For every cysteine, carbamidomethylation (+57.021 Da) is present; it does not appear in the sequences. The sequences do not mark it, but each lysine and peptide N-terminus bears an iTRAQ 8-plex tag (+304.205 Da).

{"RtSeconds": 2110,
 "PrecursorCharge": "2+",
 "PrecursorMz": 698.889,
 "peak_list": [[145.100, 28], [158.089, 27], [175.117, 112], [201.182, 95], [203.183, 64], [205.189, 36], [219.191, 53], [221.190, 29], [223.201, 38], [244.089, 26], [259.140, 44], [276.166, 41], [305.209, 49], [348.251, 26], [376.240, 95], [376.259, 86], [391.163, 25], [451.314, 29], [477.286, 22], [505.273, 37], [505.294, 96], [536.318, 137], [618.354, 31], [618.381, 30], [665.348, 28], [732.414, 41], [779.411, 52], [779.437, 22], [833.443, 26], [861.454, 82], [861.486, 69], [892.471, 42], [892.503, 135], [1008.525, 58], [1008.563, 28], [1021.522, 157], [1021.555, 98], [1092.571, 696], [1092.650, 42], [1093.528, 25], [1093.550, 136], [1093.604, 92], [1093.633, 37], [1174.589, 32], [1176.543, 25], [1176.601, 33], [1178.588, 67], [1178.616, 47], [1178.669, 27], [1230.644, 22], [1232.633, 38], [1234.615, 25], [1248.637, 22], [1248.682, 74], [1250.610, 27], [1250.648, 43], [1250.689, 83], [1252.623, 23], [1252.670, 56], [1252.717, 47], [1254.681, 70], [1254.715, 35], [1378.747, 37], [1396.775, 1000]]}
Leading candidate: AELNEFLTR
Match probability: 0.99
Formula: C55[13C]7H101N16[15N]O19
Calculated mass: 1395.7665 Da
Explained intensity: 41%
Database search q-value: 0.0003
Order taken from the database: none
Fragment annotation:
175.117  y1
276.166  y2
536.318  y4
779.411  y6
892.503  y7
1021.522  y8
505.294  b2
618.381  b3
732.414  b4
861.454  b5
1008.525  b6
259.140  y2-NH3
348.251  a1
1396.775  precursor
391.163  int NEF

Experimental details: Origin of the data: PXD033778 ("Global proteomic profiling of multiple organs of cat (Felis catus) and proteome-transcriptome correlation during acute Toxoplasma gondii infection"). The sample was prepared from Felis catus. Recorded for this sample: time: 7 days post-infection. The digest was prepared with trypsin. Measurements were performed with TripleTOF 5600 as the instrument.